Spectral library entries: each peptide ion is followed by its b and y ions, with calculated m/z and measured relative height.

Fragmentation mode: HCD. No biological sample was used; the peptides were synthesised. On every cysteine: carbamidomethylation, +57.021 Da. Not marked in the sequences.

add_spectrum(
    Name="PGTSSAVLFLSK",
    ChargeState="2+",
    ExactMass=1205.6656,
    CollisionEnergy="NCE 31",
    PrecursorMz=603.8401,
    mass=np.array([147.113,155.081,234.145,256.129,343.161,347.229,494.297,501.230,526.803,555.314,600.299,607.381,706.450,713.383,777.487,860.451,864.519,951.551,1052.599,1109.620]),
    y=np.array([65,100,85,63,26,43,45,15,15,11,34,45,30,28,38,25,57,66,57,89]),
    ann=["y1","b2","y2","b3","b4","y3","y4","b6","y10 2+","y11 2+","b7","y5","y6","b8","y7","b9","y8","y9","y10","y11"]
)

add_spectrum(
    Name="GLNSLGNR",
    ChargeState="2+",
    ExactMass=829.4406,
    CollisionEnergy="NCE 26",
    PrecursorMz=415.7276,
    mass=np.array([171.113,175.119,273.653,285.156,289.162,330.675,346.183,372.188,459.267,546.299,660.342]),
    y=np.array([24,6,1,7,3,3,59,6,42,52,100]),
    ann=["b2","y1","y5 2+","b3","y2","y6 2+","y3","b4","y4","y5","y6"]
)

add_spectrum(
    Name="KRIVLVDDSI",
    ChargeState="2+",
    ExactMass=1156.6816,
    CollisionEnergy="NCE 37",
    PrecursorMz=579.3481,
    mass=np.array([132.102,219.134,285.203,305.724,334.161,355.258,398.287,412.771,470.285,497.356,513.801,610.440,709.508,824.535,939.562,1026.594]),
    y=np.array([56,68,17,12,2,9,9,13,18,40,4,84,52,69,100,22]),
    ann=["y1","y2","b2","b5 2+","y3","b6 2+","b3","b7 2+","b8 2+","b4","b9 2+","b5","b6","b7","b8","b9"]
)

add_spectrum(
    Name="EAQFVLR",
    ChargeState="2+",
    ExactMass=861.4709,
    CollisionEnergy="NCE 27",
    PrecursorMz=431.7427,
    mass=np.array([175.119,201.087,267.674,288.203,329.146,331.703,367.221,387.271,476.214,534.340,575.282,662.398,733.436]),
    y=np.array([24,5,2,66,4,4,1,58,1,100,1,32,6]),
    ann=["y1","b2","y4 2+","y2","b3","y5 2+","y6 2+","y3","b4","y4","b5","y5","y6"]
)